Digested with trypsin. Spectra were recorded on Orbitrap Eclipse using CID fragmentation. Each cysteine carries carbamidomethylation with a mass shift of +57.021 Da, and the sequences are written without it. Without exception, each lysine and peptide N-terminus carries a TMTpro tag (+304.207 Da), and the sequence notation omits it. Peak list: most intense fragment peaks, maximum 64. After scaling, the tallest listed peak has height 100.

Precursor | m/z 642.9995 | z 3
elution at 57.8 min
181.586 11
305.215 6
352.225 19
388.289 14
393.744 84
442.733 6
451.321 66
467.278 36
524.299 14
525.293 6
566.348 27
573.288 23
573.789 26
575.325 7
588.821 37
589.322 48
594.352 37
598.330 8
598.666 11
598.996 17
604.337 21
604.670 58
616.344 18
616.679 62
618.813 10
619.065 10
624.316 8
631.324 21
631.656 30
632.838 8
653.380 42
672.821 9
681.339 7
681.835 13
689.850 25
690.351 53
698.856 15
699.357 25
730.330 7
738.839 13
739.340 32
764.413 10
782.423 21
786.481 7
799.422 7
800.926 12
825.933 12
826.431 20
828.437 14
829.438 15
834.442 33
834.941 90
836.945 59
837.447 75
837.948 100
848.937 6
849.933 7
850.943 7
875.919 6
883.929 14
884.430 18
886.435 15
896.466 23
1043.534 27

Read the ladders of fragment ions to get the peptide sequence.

The 3+ precursor at m/z 642.9995 corresponds to a neutral mass of 1925.977 Da.

y series, C-terminal end first, starting from the mass of water plus a proton (19.018):
y1 451.321: +432.303 = K(+304.21)
y2 566.348: +115.027 = D
y3 653.380: +87.032 = S
y4 782.423: +129.043 = E
y5 896.466: +114.043 = N
y6 1043.534: +147.068 = F
Intact peptide (MH+) less the final y ion: 883.45 = a stretch that the mass alone does not identify

Partial sequence: [883.45]FNESDK.

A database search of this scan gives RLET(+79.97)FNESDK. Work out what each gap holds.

883.45 Da is (+304.21)-RLET(+79.97), whose residues add up to 883.449.
Peptide mass: 1925.975 Da (calculated).

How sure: 99%
Peaks accounted for:
y1	451.321
y2	566.348
y3	653.380
y4	782.423
y5	896.466
y6	1043.534
b3++	352.225
b4++	442.733
b6++	573.288
b9++	738.839
y4-H2O	764.413
b4-H3PO4	786.481
b4-H3PO4++	393.744
b5-H3PO4++	467.278
b6-H3PO4++	524.299
b7-H3PO4++	588.821
b9-H3PO4++	689.850
b9-NH3++	730.330
intact tag	305.215
b6++ 13C	573.789
b7-H3PO4++ 13C	589.322